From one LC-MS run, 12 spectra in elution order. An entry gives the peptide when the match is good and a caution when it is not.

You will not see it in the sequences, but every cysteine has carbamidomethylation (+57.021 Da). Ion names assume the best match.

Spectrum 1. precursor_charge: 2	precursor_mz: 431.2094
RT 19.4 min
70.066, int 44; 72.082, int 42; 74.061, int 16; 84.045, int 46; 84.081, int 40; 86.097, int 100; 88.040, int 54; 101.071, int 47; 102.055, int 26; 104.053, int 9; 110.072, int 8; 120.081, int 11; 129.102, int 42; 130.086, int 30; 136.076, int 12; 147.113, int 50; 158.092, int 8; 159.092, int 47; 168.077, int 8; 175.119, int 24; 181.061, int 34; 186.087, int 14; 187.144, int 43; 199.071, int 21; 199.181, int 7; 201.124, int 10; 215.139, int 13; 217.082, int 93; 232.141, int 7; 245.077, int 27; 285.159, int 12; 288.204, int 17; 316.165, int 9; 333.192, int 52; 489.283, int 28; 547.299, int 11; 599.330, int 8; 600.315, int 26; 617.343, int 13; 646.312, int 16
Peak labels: Imm-V (72.082), Imm-E-H2O (84.045), Imm-K-NH3 (84.081), a1 (88.040), Imm-Q (101.071), Imm-E (102.055), y1-H2O (129.102), y1-NH3 (130.086), y1 (147.113), int. QG-CO (158.092), Imm-W (159.092), int. QG (186.087), a2 (217.082), b2 (245.077), y2-NH3 (316.165), y2 (333.192), y4 (489.283), y5-NH3 (600.315), y5 (617.343)
Leading candidate: DEQGVWK
How sure: moderate, 80%

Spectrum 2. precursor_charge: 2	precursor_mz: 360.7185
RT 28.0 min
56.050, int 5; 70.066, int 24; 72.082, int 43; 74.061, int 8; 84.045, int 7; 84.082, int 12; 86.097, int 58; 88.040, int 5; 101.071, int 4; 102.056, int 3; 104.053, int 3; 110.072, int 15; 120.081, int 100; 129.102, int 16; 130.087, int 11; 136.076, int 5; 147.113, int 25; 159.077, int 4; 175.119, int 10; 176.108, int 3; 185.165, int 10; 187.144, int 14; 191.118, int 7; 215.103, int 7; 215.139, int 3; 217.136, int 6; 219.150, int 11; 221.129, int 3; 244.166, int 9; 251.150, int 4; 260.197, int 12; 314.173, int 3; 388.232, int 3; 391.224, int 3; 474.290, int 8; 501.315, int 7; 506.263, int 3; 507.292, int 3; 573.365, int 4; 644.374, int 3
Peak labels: nothing assigned
Leading candidate: not identified

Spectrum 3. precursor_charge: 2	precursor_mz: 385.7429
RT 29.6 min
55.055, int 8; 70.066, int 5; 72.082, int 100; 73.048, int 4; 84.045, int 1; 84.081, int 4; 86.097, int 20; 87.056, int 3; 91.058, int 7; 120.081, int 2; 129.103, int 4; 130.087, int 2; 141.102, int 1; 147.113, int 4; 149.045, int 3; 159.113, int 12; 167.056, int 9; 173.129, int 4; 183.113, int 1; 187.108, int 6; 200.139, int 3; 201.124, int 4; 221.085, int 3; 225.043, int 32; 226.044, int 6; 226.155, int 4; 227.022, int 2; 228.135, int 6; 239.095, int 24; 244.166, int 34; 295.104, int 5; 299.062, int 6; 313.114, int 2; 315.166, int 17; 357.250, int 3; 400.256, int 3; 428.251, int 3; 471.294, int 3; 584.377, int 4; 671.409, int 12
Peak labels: Imm-P (70.066), Imm-V (72.082), Imm-K-NH3 (84.081), Imm-L/I (86.097), Imm-N (87.056), y1-H2O (129.103), y1-NH3 (130.087), y1 (147.113), a2 (159.113), int. SI-CO (173.129), int. SI-H2O (183.113), b2 (187.108), int. IN-CO (200.139), int. SI (201.124), y2-H2O (226.155), int. IN (228.135), y2 (244.166), int. SIN (315.166), y3 (357.250), int. SINI (428.251), y4 (471.294), y5 (584.377), y6 (671.409)
Leading candidate: VSINIPK
How sure: strong, 95%

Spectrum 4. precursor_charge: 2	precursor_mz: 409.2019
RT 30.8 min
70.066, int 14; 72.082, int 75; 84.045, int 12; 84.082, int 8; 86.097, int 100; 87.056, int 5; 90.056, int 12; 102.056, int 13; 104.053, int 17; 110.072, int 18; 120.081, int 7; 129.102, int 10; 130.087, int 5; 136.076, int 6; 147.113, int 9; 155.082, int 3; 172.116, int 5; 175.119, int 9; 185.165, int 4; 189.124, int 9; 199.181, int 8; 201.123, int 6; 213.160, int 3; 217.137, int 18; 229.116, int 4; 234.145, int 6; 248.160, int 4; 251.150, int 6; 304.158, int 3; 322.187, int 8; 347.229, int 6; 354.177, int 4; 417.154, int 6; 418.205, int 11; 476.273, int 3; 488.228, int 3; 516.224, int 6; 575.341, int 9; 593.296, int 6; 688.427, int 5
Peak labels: nothing assigned
Leading candidate: no reliable match

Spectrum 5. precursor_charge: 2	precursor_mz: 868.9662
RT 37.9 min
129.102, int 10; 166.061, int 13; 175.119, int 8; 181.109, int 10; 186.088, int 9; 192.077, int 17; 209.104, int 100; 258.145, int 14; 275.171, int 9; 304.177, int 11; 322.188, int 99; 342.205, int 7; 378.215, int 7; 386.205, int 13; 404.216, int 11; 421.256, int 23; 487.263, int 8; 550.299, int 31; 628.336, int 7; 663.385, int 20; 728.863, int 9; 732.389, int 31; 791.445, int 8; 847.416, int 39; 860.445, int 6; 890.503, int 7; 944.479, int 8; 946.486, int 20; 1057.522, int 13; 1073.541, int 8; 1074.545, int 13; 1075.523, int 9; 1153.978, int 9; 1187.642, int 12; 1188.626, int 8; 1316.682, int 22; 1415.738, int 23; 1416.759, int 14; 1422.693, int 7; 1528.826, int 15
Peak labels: nothing assigned
Leading candidate: unassigned

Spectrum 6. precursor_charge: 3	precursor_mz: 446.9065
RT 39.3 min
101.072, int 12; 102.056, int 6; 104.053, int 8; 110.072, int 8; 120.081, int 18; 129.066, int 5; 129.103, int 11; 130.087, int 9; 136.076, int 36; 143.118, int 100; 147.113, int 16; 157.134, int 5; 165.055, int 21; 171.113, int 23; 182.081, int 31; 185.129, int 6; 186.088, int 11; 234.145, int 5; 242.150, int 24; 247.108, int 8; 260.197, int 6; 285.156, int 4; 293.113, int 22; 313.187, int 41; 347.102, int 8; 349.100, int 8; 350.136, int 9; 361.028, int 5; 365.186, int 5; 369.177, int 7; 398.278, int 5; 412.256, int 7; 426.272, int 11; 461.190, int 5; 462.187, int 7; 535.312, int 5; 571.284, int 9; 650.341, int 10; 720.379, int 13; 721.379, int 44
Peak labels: nothing assigned
Leading candidate: no reliable match

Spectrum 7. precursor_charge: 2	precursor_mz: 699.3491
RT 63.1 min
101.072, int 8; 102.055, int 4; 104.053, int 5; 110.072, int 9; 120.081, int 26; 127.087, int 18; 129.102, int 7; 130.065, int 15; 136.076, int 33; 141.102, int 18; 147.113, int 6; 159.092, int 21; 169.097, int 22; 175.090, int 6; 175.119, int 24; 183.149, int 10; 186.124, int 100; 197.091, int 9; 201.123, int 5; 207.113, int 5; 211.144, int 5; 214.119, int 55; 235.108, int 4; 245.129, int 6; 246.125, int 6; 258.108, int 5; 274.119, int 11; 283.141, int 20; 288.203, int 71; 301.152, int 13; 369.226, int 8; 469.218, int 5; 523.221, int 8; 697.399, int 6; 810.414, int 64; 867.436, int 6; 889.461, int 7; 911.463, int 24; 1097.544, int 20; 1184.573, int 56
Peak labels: nothing assigned
Leading candidate: no confident match

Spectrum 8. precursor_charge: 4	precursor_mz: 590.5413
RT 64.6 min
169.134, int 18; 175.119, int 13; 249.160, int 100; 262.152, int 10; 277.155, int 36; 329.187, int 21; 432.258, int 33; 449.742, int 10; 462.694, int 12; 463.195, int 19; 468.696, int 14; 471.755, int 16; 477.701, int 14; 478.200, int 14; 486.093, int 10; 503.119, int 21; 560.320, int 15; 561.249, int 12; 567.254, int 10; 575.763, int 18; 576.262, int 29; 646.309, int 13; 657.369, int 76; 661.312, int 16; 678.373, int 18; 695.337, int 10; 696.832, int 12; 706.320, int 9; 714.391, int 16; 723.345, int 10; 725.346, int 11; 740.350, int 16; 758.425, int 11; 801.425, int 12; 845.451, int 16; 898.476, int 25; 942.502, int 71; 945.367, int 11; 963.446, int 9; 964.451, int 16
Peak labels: nothing assigned
Leading candidate: unassigned

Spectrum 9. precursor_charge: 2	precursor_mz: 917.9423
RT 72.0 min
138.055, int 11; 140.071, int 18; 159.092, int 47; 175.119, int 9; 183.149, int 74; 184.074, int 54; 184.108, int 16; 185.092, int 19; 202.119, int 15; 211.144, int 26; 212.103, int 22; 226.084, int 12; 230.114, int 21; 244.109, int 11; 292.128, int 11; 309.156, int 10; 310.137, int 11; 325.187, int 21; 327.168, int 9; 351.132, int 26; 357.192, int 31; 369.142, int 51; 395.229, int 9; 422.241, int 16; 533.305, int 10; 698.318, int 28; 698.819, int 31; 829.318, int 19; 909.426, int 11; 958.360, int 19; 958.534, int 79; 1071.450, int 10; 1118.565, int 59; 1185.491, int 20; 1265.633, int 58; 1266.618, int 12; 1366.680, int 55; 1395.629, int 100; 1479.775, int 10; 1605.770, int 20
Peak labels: nothing assigned
Leading candidate: unassigned
Some peaks fit a peptide that may have been co-isolated: LGWLTFCPTNLGTTVR/2 at m/z 918.48, with y1 (175.119), b3 (357.192), y5 (533.305), y9 (958.534), y10 (1118.565), y11 (1265.633), y12 (1366.680)

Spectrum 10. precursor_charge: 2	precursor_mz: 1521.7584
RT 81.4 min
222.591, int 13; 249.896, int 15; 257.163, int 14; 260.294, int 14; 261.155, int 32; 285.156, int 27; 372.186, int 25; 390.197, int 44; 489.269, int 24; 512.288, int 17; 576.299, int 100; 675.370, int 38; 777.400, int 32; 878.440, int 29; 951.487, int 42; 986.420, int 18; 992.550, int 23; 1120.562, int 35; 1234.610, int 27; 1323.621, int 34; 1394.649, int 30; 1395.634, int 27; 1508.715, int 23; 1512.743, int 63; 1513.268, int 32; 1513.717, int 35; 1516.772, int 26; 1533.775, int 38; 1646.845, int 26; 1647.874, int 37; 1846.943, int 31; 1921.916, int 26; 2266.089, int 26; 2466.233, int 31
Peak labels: nothing assigned
Leading candidate: no confident match

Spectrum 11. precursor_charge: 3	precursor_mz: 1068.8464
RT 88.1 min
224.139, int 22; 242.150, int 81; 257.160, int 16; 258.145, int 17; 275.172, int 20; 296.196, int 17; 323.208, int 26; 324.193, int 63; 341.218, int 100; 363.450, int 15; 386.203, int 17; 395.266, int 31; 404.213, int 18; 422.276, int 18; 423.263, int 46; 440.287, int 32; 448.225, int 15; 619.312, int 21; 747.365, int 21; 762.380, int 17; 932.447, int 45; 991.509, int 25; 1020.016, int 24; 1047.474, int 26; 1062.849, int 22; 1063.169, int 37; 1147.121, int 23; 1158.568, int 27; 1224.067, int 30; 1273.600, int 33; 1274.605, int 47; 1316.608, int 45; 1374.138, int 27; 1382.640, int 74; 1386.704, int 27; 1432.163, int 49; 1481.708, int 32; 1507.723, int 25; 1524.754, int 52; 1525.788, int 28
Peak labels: nothing assigned
Leading candidate: no reliable match

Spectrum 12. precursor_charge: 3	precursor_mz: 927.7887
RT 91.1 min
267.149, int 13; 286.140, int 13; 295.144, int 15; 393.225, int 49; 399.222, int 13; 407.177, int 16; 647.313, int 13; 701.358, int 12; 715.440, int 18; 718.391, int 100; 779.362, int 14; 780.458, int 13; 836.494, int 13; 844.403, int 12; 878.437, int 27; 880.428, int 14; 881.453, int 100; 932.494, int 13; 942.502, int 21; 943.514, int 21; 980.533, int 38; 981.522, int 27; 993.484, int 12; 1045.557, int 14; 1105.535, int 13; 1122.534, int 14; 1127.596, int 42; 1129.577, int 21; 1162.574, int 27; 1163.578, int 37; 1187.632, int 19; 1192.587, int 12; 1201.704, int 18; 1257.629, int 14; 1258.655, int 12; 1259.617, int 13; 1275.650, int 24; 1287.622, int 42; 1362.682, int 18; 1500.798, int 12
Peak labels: nothing assigned
Leading candidate: no reliable match

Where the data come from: Enzyme used for proteolysis: trypsin. Fragmentation | HCD.